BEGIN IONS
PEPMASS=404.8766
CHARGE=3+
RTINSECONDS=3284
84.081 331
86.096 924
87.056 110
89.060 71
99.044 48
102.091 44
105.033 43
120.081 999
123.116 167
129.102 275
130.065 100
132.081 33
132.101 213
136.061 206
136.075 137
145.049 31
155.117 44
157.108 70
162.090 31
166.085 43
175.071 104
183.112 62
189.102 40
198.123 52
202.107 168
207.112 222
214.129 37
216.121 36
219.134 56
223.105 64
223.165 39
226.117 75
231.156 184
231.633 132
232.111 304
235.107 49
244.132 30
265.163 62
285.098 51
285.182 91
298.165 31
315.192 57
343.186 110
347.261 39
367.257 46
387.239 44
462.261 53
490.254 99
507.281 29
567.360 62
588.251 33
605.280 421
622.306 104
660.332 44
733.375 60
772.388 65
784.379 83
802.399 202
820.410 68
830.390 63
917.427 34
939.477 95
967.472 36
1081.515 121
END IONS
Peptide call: RWFDKSFNL
Reliability: 0.99
Mods: none | Theoretical neutral mass: 1211.6087 Da | Precursor error: -0.6 ppm | Backbone bonds with an ion: 7 of 8 | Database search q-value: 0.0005 | From protein: Carnitine O-palmitoyltransferase 2, mitochondrial (CPT2, P23786) | Measured neutral mass: 1211.608 Da | Order not shown by the fragments: R1-W2
Ion assignments:
84.081: imm(K-NH3)
86.096: imm(L/I)
87.056: imm(N)
120.081: imm(F)
132.101: y1
207.112: internal SF-CO
235.107: internal SF
315.192: a2
343.186: b2
462.261: a3
490.254: b3
588.251: b4-NH3
605.280: b4
733.375: b5
802.399: b6-H2O
820.410: b6
939.477: a7
967.472: b7
1081.515: b8

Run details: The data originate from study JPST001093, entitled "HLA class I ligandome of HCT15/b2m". The sample was prepared from Homo sapiens. Peptides analyzed as is, no protease digest. Instrument = Q Exactive.